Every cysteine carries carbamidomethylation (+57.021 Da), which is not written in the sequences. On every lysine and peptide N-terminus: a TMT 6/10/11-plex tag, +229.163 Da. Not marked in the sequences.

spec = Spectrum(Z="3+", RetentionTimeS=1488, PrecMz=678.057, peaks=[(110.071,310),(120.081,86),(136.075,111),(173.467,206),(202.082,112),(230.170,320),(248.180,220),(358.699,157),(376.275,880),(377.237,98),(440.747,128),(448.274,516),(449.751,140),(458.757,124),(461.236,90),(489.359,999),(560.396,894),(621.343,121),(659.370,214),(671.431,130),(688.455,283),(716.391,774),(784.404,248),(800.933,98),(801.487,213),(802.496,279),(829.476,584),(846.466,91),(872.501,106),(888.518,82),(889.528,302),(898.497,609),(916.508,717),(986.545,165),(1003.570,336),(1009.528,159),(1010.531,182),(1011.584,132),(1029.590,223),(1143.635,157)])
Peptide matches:
1. FAPNGLSINSNQALK (99%)
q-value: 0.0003; Organism: Chaetomium thermophilum; Residues whose order the peaks leave open: P3-N4
Assignments: y(2) = 489.359 | y(3) = 560.396 | y(1) = 376.275 | b(5) = 716.391 | b(7) = 916.508 | b(7)-H2O = 898.497 | b(6) = 829.476 | b(2) = 448.274 | y(7) = 1003.570 | intact tag = 230.170 | y(6) = 889.528 | y(4) = 688.455 | y(5) = 802.496 | b(8) = 1029.590 | b(4) = 659.370 | y(7)-NH3 = 986.545 | b(9) = 1143.635 | b(8)-H2O = 1011.584 | y(4)-NH3 = 671.431 | int NS = 202.082 | y(6)-NH3 = 872.501 | b(1) = 377.237 | Imm-F = 120.081 | a(7) = 888.518

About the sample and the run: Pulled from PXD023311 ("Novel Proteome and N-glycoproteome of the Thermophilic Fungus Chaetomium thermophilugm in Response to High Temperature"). Taxon: Thermochaetoides thermophila. Sample conditions: strain: CGMCC 3.17990; material: mycelium; medium: CCM medium; time: 3 days growth; temperature: 30, 50 and 55 °C mixed in one TMT set; fraction: 7. The proteins had been digested by trypsin. The mass spectrometer used was Q Exactive Plus, with HCD as the fragmentation method.